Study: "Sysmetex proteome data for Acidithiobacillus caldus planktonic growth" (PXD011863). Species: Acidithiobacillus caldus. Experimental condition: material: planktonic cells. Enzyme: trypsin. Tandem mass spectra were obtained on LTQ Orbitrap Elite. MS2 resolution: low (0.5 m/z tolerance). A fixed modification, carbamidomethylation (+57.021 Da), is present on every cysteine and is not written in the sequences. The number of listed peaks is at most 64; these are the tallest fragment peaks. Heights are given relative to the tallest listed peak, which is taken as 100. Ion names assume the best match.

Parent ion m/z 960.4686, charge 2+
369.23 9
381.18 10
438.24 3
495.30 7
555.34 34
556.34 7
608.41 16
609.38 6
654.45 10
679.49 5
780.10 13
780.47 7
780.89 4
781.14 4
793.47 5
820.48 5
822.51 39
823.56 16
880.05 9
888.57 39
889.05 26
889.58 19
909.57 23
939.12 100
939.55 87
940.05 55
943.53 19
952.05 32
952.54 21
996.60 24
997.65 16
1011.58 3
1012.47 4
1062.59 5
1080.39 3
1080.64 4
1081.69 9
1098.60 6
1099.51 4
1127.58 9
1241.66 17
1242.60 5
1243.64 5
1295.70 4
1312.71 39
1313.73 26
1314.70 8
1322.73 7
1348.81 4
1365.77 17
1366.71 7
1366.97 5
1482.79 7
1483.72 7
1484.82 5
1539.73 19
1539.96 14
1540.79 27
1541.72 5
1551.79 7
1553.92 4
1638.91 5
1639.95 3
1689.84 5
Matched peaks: y3 at 369.23; y4 at 555.34; y5 at 654.45; y7 at 822.51; y8 at 909.57; y9 at 996.60; y10 at 1127.58; y11 at 1241.66; y12 at 1312.71; y14 at 1482.79; y15 at 1539.73; y16 at 1638.91; y17++ at 888.57; b3 at 381.18; b4 at 438.24; b5 at 495.30; b6 at 608.41; b7 at 679.49; b8 at 793.47; b10 at 1011.58; b11 at 1098.60; b14 at 1365.77; b15 at 1551.79; y12-NH3 at 1295.70; b11-H2O at 1080.64; b11-NH3 at 1081.69; b14-NH3 at 1348.81; y4 13C at 556.34; b6 13C at 609.38; y7 13C at 823.56; y9 13C at 997.65; b11 13C at 1099.51; y11 13C at 1242.60; y12 13C at 1313.73; b14 13C at 1366.71; y14 13C at 1483.72; y16 13C at 1639.95
Match: (+43.01)-THVGGIANMSSPAVWHGR (0.85)
Molecular formula: C82H126N28O24S | Theoretical neutral mass: 1918.9220 Da | Precursor mass error: +0.3 ppm | Backbone bonds with an ion: 14 of 17 | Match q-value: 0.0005 | Protein: TetH (tetH, A4ZV25) | Location: 283-300 | Taxon: Acidithiobacillus caldus | Precursor neutral mass: 1918.923 Da | Order not fixed by the main ion series: P12-A13, H16-R18